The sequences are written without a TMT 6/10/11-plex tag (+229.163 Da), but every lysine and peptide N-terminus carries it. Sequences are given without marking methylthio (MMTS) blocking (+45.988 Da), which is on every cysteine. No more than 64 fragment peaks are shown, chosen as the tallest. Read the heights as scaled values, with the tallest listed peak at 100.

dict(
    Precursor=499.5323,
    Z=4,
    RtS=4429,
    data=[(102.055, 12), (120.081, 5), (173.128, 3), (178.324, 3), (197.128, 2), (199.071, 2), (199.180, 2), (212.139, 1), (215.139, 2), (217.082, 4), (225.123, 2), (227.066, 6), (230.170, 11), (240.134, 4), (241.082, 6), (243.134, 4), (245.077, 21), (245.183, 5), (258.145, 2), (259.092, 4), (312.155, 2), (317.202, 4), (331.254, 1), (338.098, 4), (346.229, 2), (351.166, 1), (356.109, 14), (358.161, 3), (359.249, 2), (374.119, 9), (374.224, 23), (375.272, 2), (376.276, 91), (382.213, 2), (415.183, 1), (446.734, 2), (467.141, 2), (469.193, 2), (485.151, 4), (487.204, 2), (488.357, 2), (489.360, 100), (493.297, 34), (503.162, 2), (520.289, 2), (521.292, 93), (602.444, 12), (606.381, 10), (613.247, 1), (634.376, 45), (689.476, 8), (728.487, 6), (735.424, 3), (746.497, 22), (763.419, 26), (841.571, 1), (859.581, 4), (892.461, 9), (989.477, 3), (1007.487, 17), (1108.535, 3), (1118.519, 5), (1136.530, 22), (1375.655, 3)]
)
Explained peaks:
* 376.276 = y1
* 489.360 = y2
* 245.183 = y2²⁺
* 602.444 = y3
* 689.476 = y4
* 746.497 = y5
* 859.581 = y6
* 317.202 = b1
* 374.224 = b2
* 521.292 = b3
* 634.376 = b4
* 763.419 = b5
* 892.461 = b6
* 1007.487 = b7
* 1136.530 = b8
* 359.249 = y1-NH3
* 728.487 = y5-H2O
* 841.571 = y6-H2O
* 989.477 = b7-H2O
* 1118.519 = b8-H2O
* 1375.655 = b11-H2O
* 346.229 = a2
* 493.297 = a3
* 606.381 = a4
* 735.424 = a5
* 1108.535 = a8
* 215.139 = IE-CO internal
* 217.082 = ED-CO internal
* 225.123 = IE-H2O internal
* 227.066 = ED-H2O internal
* 240.134 = LGS-H2O internal
* 241.082 = EE-H2O internal
* 243.134 = IE internal
* 245.077 = ED internal
* 258.145 = LGS internal
* 259.092 = EE internal
* 356.109 = EED-H2O internal
* 358.161 = DEL internal
* 374.119 = EED internal
* 415.183 = DELG internal
* 487.204 = IEED internal
* 503.162 = EEDE internal
* 102.055 = immonium E
* 120.081 = immonium F
* 230.170 = tag ion
Peptide call: SGFIEEDELGSILK - 99%
Calculated mass: 1994.0978 Da; Precursor mass error: +1.2 ppm; Matched intensity: 94%; Bond coverage: 13 of 13; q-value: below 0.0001; Protein: Parvalbumin alpha (Pvalb, P32848); Species: Mus musculus; Order taken from the database: none

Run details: Material from Mus musculus was analysed. Experimental condition: strain: C57BL/6J; material: quadriceps muscle; extract: TiO2 phosphopeptide enrichment (acetyl-lysine flow-through); sex: male; mixed groups: young, aged, aged + Corylin, pooled reference. The peptides come from proteins digested with trypsin. Acquired on Orbitrap Fusion Lumos.